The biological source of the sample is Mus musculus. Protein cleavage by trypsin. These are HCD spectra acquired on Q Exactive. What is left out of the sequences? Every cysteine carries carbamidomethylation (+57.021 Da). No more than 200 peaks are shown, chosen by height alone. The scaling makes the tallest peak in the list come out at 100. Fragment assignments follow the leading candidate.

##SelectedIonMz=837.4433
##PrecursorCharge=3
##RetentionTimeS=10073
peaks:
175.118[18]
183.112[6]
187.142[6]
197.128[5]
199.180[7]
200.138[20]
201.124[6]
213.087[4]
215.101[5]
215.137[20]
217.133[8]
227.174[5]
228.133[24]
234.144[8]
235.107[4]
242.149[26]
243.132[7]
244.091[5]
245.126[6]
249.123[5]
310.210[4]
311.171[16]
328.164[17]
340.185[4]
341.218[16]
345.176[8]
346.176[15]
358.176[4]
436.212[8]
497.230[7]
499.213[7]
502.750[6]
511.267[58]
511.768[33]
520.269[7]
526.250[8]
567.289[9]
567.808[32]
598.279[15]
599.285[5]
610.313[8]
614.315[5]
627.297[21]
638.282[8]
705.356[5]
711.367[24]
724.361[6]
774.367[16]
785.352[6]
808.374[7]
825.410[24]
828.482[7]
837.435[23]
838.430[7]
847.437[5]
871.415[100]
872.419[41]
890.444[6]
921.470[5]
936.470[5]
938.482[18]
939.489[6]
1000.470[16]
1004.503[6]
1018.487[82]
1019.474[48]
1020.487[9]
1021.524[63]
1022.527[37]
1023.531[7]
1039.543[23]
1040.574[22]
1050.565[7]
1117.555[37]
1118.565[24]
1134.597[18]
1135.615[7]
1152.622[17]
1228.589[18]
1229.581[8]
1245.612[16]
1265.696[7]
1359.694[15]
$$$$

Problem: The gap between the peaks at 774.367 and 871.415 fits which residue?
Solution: A difference of 97.048 is observed; it matches proline (P), residue mass 97.053.

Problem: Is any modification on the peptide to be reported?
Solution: Nope.

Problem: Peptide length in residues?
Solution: It contains 22 residues.

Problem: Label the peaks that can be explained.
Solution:
234.144: y2 +SK
526.250: y4 +YE
627.297: y5 +T
774.367: y6 +F
871.415: y7 +P
436.212: y7^2+
1018.487: y8 +F
1117.555: y9 +V
1245.612: y10 +Q
499.213: b5
598.279: b6 +V
711.367: b7 +L
825.410: b8 +N
938.482: b9 +L
1039.543: b10 +T
1152.622: b11 +I
1265.696: b12 +L
345.176: y3-H2O
1000.470: y8-H2O
1228.589: y10-NH3
808.374: b8-NH3
921.470: b9-NH3
1021.524: b10-H2O
228.133: a3
187.142: LT-CO internal
197.128: LT-H2O internal
199.180: IL-CO internal
215.137: LT internal
217.133: FP-CO internal
227.174: IL internal
242.149: LQ internal
244.091: DQ internal
245.126: FP internal
249.123: FT internal
328.164: PFT-H2O internal
341.218: QVL internal
346.176: PFT internal
638.282: PFTYE internal
599.285: b6 isotope
872.419: y7 isotope
939.489: b9 isotope
1022.527: b10-H2O isotope
1023.531: b10-H2O 2nd isotope
1118.565: y9 isotope

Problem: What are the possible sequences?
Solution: TPGDQVLNLTILQVFPFTYESK
Probability: 0.98
Alternatives: none